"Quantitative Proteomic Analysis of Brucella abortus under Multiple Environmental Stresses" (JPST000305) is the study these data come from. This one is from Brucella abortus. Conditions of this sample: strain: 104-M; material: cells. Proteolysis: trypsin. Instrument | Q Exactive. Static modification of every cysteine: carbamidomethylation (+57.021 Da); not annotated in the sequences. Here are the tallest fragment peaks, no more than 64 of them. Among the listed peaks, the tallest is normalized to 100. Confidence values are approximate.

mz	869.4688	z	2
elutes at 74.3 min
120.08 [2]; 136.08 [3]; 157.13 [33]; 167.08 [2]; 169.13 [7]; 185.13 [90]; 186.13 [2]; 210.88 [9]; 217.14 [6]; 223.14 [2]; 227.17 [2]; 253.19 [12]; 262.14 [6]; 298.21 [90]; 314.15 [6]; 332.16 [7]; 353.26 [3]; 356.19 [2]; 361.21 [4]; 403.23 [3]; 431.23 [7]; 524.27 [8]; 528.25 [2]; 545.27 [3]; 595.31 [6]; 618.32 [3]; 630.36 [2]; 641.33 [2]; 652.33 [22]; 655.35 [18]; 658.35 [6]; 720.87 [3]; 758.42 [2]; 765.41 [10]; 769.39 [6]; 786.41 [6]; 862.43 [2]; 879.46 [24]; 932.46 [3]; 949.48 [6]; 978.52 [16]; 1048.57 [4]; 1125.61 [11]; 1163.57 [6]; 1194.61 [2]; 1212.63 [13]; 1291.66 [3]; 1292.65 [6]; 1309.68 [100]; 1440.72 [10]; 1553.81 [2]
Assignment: AILMPSFVNLGAYVDK
Match confidence: 99%
Other candidates: none found
Modifications: none; Explained intensity: 85%; Bond coverage: 13 of 15; From protein: 2,3,4,5-tetrahydropyridine-2,6-dicarboxylate N-succinyltransferase (dapD, Q576T5); Location: 128-143; Measured neutral mass: 1736.923 Da; Cleavage: one end was not made by the enzyme
Fragment matches:
120.08 [2] "immonium F"; 136.08 [3] "immonium Y"; 157.13 [33] "a(2)"; 167.08 [2] "?"; 169.13 [7] "?"; 185.13 [90] "b(2)"; 186.13 [2] "?"; 210.88 [9] "?"; 217.14 [6] "?"; 223.14 [2] "?"; 227.17 [2] "internal-IL"; 253.19 [12] "?"; 262.14 [6] "y(2)"; 298.21 [90] "b(3)"; 314.15 [6] "internal-PSF-H2O"; 332.16 [7] "internal-PSF"; 353.26 [3] "?"; 356.19 [2] "internal-NLGA"; 361.21 [4] "y(3)"; 403.23 [3] "?"; 431.23 [7] "y(8)-H2O++"; 524.27 [8] "y(4)"; 528.25 [2] "?"; 545.27 [3] "internal-PSFVN"; 595.31 [6] "y(5)"; 618.32 [3] "?"; 630.36 [2] "?"; 641.33 [2] "?"; 652.33 [22] "y(6)"; 655.35 [18] "y(12)++"; 658.35 [6] "internal-PSFVNL"; 720.87 [3] "y(13)++"; 758.42 [2] "?"; 765.41 [10] "y(7)"; 769.39 [6] "?"; 786.41 [6] "?"; 862.43 [2] "y(8)-NH3"; 879.46 [24] "y(8)"; 932.46 [3] "?"; 949.48 [6] "?"; 978.52 [16] "y(9)"; 1048.57 [4] "?"; 1125.61 [11] "y(10)"; 1163.57 [6] "?"; 1194.61 [2] "y(11)-H2O"; 1212.63 [13] "y(11)"; 1291.66 [3] "y(12)-H2O"; 1292.65 [6] "y(12)-NH3"; 1309.68 [100] "y(12)"; 1440.72 [10] "y(13)"; 1553.81 [2] "y(14)"